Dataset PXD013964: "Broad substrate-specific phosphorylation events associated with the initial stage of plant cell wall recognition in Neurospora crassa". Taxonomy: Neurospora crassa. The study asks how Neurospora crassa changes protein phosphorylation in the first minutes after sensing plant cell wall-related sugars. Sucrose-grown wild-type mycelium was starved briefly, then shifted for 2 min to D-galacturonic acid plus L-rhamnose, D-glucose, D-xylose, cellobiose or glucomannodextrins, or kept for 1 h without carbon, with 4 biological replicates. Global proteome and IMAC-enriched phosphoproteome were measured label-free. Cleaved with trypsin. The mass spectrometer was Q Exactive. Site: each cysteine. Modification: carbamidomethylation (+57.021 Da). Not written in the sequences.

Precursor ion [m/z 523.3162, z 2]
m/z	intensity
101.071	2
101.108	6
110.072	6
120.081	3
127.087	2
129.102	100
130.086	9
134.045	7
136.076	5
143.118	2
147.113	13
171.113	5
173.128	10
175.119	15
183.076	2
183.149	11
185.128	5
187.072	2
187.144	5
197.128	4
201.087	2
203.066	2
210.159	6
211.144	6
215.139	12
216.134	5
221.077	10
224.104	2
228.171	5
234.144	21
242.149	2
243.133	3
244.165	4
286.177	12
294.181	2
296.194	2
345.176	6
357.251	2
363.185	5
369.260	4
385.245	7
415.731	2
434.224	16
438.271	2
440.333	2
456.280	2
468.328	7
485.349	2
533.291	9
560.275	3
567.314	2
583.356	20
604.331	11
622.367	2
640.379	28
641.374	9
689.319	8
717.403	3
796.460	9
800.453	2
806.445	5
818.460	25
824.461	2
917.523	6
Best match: KVTLAVAESK - 0.99
Modifications: none; Formula: C46H84N12O15; Calculated monoisotopic mass: 1044.6179 Da; Precursor mass error: -0.1 ppm; Backbone bonds with an ion: 9 of 9; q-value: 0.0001; Source protein: Nucleolar protein 58 (nop-58, Q8X066); Residues: 85-94; Organism: Neurospora crassa; Order not fixed by the main ion series: none
Fragment assignments:
a1: 101.11
y1-H2O: 129.10
y1-NH3: 130.09
y1: 147.11
b2-H2O: 210.16
b2-NH3: 211.14
y2-H2O: 216.13
b2: 228.17
y2: 234.14
AVA internal: 242.15
TLA internal: 286.18
y3-H2O: 345.18
y3: 363.19
VTLA internal: 385.25
y4: 434.22
y5: 533.29
y6: 604.33
y7: 717.40
y8-H2O: 800.45
y8: 818.46
y9: 917.52